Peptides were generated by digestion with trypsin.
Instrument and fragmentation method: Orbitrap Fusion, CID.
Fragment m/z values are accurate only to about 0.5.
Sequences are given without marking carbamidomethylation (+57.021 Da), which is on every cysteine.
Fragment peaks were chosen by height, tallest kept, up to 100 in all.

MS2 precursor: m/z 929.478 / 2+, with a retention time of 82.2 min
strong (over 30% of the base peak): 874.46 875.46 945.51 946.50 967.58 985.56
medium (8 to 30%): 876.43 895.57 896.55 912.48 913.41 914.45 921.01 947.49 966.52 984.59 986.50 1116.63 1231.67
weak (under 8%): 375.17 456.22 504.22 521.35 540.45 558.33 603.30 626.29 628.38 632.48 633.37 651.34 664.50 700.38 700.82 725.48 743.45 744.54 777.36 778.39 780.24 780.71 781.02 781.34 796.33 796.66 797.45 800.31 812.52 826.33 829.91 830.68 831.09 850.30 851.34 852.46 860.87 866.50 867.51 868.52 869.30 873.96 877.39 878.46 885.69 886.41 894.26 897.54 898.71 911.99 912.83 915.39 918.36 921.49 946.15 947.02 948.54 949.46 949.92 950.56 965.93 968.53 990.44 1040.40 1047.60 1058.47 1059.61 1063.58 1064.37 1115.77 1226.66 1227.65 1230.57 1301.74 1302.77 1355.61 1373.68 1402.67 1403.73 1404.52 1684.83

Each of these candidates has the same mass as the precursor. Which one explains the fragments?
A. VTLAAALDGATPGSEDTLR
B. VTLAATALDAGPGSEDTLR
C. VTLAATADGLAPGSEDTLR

Candidate C, VTLAATADGLAPGSEDTLR. Matched b and y ion counts: 9 for A, 12 for B and 19 for C.

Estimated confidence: 0.99
Peak annotations: b5 = 456.22, y4 = 504.22, b7 = 628.38, y5 = 633.37, b8-H2O = 725.48, b8 = 743.45, b8 isotope = 744.54, y7 = 777.36, b9 = 800.31, y8 = 874.46, b10-H2O = 895.57, b10 = 913.41, b10 isotope = 914.45, y9 = 945.51, b11-H2O = 966.52, b11 = 984.59, y10 = 1058.47, b12-H2O = 1063.58, y12 = 1230.57, y13 = 1301.74, y14 = 1402.67, y14 isotope = 1403.73